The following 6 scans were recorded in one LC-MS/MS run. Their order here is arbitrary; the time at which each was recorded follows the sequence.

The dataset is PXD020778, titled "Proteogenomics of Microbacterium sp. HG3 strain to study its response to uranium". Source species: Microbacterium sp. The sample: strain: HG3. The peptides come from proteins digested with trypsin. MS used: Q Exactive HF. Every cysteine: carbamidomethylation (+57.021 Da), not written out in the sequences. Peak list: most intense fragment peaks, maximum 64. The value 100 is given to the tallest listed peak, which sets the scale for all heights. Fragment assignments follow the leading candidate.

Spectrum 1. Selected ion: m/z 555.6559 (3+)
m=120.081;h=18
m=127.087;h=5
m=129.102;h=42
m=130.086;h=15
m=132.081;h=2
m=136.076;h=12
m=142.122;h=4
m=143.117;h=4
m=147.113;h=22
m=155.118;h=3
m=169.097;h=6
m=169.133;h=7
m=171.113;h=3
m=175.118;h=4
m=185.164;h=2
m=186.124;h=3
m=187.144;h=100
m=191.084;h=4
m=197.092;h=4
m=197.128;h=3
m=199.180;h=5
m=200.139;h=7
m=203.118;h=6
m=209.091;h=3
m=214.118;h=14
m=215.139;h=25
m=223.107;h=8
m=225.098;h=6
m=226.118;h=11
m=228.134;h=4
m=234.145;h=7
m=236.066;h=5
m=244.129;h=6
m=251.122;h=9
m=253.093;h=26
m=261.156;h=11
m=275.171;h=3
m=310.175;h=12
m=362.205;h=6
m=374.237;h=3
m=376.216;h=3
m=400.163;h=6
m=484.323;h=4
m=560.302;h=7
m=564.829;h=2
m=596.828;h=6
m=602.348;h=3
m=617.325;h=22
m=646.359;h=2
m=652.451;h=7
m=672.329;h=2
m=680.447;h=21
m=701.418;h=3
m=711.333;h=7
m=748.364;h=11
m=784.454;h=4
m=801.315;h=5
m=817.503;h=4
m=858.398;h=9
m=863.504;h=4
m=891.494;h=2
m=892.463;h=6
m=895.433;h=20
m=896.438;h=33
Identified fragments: 147.113 y1 +K; 261.156 y2 +N; 374.237 y3 +I; 602.348 y5 +EV; 701.418 y6 +V; 215.139 b2 +TI; 186.124 b3++ +R; 484.323 b4 +I; 680.447 b6 +PV; 817.503 b7 +H; 596.828 b10++ +M(+15.99)VE; 646.359 b11++ +V; 129.102 y1-H2O; 130.086 y1-NH3; 244.129 y2-NH3; 784.454 y7-CH4SO; 197.128 b2-H2O; 187.144 a2; 652.451 a6
Best match: TIRIPVHM(+15.99)VEVINK
Certainty: almost certain
Looks chimeric with: TIFMGPSTQK, charge 2, m/z 555.29; its peaks: 275.171 y2; 362.205 b3; 376.216 y3; 560.302 y5; 617.325 y6; 748.364 y7; 895.433 y8
Eluted at 34.5 min

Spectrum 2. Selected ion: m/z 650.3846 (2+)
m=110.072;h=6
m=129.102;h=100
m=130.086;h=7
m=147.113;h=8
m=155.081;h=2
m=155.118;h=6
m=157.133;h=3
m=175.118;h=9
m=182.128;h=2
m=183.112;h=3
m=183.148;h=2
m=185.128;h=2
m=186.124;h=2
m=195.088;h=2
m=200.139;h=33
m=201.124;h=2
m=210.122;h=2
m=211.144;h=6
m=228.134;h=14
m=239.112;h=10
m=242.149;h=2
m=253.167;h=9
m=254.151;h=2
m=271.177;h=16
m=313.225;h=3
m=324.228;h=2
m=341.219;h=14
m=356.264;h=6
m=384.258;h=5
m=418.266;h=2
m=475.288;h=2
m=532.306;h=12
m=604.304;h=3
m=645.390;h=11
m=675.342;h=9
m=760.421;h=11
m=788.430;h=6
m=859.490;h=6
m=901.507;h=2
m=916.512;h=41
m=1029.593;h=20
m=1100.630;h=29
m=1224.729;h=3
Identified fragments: 147.113 y1 +K; 418.266 y4 +TGI; 475.288 y5 +G; 532.306 y6 +G; 645.390 y7 +I; 760.421 y8 +D; 859.490 y9 +V; 916.512 y10 +G; 1029.593 y11 +I; 1100.630 y12 +A; 200.139 b2 +AK; 271.177 b3 +A; 384.258 b4 +I; 129.102 y1-H2O; 130.086 y1-NH3; 182.128 b2-H2O; 183.112 b2-NH3; 253.167 b3-H2O; 254.151 b3-NH3; 356.264 a4; 157.133 int. AI-CO; 185.128 int. AI; 228.134 int. IGG; 242.149 int. AIG; 313.225 int. KAI; 341.219 int. AIGV
Best match: AKAIGVDIGGTGIK
Certainty: almost certain
Looks chimeric with: THTTGKVPLLLIAGEKDR, charge 3, m/z 650.38; its peaks: 175.118 y1; 239.112 b2; 604.304 y5; 675.342 y6; 788.430 y7; 901.507 y8; 1224.729 y11
Eluted at 33.0 min

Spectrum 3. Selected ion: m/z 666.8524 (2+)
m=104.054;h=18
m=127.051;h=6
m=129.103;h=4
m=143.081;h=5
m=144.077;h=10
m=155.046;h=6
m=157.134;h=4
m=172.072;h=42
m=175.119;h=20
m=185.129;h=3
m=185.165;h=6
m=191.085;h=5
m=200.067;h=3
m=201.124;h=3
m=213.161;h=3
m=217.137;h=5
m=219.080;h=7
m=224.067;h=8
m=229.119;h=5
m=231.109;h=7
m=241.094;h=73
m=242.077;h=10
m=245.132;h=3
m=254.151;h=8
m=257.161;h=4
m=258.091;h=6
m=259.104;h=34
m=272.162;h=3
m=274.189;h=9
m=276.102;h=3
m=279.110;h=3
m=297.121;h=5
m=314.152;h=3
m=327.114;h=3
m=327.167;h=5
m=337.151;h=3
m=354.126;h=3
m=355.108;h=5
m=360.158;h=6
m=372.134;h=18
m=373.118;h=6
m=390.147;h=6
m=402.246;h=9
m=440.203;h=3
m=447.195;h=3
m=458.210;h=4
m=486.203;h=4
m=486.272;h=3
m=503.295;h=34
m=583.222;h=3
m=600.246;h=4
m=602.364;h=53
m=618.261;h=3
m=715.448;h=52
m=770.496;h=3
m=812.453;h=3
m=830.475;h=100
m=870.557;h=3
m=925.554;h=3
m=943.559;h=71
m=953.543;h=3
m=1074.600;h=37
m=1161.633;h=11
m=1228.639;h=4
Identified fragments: 175.119 y1 +R; 274.189 y2 +V; 402.246 y3 +Q; 503.295 y4 +T; 602.364 y5 +V; 715.448 y6 +I; 830.475 y7 +D; 943.559 y8 +L; 1074.600 y9 +M; 1161.633 y10 +S; 172.072 b2 +NG; 259.104 b3 +S; 390.147 b4 +M; 618.261 b6 +LD; 257.161 y2-NH3; 486.272 y4-NH3; 925.554 y8-H2O; 155.046 b2-NH3; 241.094 b3-H2O; 242.077 b3-NH3; 372.134 b4-H2O; 373.118 b4-NH3; 486.203 b5-NH3; 600.246 b6-H2O; 144.077 a2; 231.109 a3; 185.165 int. IV-CO; 191.085 int. SM-CO; 201.124 int. VT; 213.161 int. IV; 217.137 int. ML-CO; 219.080 int. SM; 229.119 int. LD; 245.132 int. ML; 258.091 int. GSM-H2O; 276.102 int. GSM; 360.158 int. MLD; 447.195 int. SMLD; 104.054 M immonium
Best match: NGSMLDIVTQVR
Certainty: almost certain
Eluted at 75.1 min

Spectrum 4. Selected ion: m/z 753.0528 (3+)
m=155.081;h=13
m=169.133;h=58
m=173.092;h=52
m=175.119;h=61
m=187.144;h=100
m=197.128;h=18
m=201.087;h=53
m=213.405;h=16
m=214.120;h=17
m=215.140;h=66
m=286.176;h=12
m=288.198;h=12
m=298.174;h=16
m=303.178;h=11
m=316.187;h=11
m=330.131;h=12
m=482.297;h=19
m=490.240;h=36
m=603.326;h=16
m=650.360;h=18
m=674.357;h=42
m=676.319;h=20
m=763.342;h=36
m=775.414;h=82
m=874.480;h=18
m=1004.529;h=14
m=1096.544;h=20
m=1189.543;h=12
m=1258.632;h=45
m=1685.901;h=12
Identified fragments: 175.119 y1 +R; 490.240 y3 +WE; 603.326 y4 +L; 674.357 y5 +A; 775.414 y6 +T; 874.480 y7 +V; 1258.632 y11; 215.140 b2 +TL; 316.187 b3 +T; 1096.544 b11; 197.128 b2-H2O; 298.174 b3-H2O; 482.297 b5-H2O; 187.144 a2; 155.081 int. TA-H2O; 173.092 int. TA; 201.087 int. AE; 286.176 int. TLA
Best match: TLTLAADDTPPSAEVTALWER
Certainty: almost certain
Eluted at 94.7 min

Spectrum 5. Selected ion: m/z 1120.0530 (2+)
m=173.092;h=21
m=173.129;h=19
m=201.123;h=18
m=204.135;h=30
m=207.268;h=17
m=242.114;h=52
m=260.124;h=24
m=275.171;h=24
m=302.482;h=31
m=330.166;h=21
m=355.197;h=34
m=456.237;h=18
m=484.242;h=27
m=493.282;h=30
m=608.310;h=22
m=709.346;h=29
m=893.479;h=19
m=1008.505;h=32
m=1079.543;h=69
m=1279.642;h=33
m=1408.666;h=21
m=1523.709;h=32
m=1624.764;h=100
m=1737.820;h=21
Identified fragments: 204.135 y2 +GK; 275.171 y3 +A; 493.282 y5 +FA; 608.310 y6 +D; 709.346 y7 +T; 893.479 y9 +AL; 1008.505 y10 +D; 1079.543 y11 +A; 1279.642 y13 +SL; 1523.709 y15 +DE; 1624.764 y16 +T; 1737.820 y17 +I; 173.092 b2 +TA; 260.124 b3 +S; 242.114 b3-H2O; 355.197 b4-H2O; 484.242 b5-H2O; 173.129 int. SI-CO; 201.123 int. SI; 330.166 int. SIE
Best match: TASIEITDESLADALTDFAAGK
Certainty: almost certain
Eluted at 118.8 min

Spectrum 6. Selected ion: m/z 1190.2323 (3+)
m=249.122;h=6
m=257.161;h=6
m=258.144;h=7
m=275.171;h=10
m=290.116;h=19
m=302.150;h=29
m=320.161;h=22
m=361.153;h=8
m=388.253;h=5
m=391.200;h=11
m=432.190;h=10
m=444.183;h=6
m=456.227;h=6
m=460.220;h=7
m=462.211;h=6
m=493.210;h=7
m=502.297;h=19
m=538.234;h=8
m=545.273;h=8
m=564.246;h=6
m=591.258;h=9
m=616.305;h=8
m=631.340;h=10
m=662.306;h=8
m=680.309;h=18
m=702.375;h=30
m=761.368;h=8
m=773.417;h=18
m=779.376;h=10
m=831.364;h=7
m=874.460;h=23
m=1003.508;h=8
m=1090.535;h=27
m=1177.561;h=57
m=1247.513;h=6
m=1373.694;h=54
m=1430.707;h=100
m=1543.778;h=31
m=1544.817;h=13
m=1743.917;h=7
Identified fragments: 275.171 y2 +QK; 388.253 y3 +L; 502.297 y4 +N; 631.340 y5 +E; 702.375 y6 +A; 773.417 y7 +A; 874.460 y8 +T; 1003.508 y9 +E; 1090.535 y10 +S; 1177.561 y11 +S; 1373.694 y13 +PV; 1430.707 y14 +G; 1543.778 y15 +L; 1743.917 y17 +TV; 249.122 b2 +FT; 320.161 b3 +A; 391.200 b4 +A; 538.234 b5 +M(+15.99); 680.309 b7 +AA; 779.376 b8 +V; 257.161 y2-H2O; 258.144 y2-NH3; 302.150 b3-H2O; 545.273 b6-CH4SO; 591.258 b6-H2O; 616.305 b7-CH4SO; 662.306 b7-H2O; 761.368 b8-H2O; 290.116 int. AAM(+15.99); 361.153 int. AAM(+15.99)A
Best match: FTAAM(+15.99)AAVEATDPM(+15.99)RDDTVLGPVSSETAAENLQK
Certainty: almost certain
Eluted at 72.2 min